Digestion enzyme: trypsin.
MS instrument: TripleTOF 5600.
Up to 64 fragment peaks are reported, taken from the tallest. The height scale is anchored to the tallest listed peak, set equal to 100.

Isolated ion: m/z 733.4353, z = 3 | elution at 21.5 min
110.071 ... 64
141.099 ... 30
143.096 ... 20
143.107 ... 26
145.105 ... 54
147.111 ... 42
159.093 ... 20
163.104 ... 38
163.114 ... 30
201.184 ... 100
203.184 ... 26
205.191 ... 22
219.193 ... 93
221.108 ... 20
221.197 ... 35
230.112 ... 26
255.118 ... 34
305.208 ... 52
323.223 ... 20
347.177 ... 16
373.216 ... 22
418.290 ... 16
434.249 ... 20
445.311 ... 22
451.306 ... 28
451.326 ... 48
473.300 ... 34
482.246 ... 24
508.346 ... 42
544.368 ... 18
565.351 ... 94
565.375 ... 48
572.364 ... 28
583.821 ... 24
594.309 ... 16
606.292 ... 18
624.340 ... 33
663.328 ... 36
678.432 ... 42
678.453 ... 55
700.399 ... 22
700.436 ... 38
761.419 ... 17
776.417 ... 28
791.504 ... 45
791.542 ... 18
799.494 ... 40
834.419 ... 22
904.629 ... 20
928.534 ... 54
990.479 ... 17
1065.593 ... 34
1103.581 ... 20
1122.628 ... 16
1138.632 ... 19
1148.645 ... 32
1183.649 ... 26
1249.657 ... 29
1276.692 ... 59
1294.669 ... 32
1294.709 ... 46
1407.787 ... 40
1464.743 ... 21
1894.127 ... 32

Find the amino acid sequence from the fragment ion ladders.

For the precursor at m/z 733.4353 in charge state 3+, the neutral mass is 2197.284 Da.

The y-ion series, read from the C-terminus, with a start of 19.018 (water plus a proton):
y1 451.326: +432.308 = K(+304.21)
y2 508.346: +57.020 = G
y3 565.351: +57.005 = G
y4 678.453: +113.102 = L/I
y5 791.542: +113.089 = L/I
y6 904.629: +113.087 = L/I
Taking the last y ion from MH+ leaves 1293.66 = an unassigned stretch

b series, read from the N-terminus, starting from a proton (1.007):
b2 473.300: +472.293 = perhaps A + P, after taking off the terminal +304.21 (order unknown)
b3 572.364: +99.064 = V
b4 700.436: +128.072 = Q
b5 799.494: +99.058 = V
b6 928.534: +129.040 = E
b7 1065.593: +137.059 = H
b9 1294.709: +229.116 = perhaps Q + T (order unknown)
b10 1407.787: +113.078 = L/I

These steps get as far as <472.293>VQVEH<229.116>LLLGGK[+304.2054], leaving the gaps open. Leu and Ile weigh the same, so both are written L.

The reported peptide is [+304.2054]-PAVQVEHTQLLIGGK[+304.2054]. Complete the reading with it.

[+304.2054]-PA weighs 472.295, for the gap of 472.293.
TQ weighs 229.106, for the gap of 229.116.
Peptide mass: 2197.304 Da (calculated).

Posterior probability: 99%
Annotation: 451.326: y1, 508.346: y2, 565.351: y3, 678.453: y4, 791.542: y5, 904.629: y6, 473.300: b2, 572.364: b3, 700.436: b4, 799.494: b5, 928.534: b6, 1065.593: b7, 583.821: b8 2+, 1294.709: b9, 1407.787: b10, 1148.645: b8-H2O, 1276.692: b9-H2O, 445.311: a2, 544.368: a3, 110.071: immonium H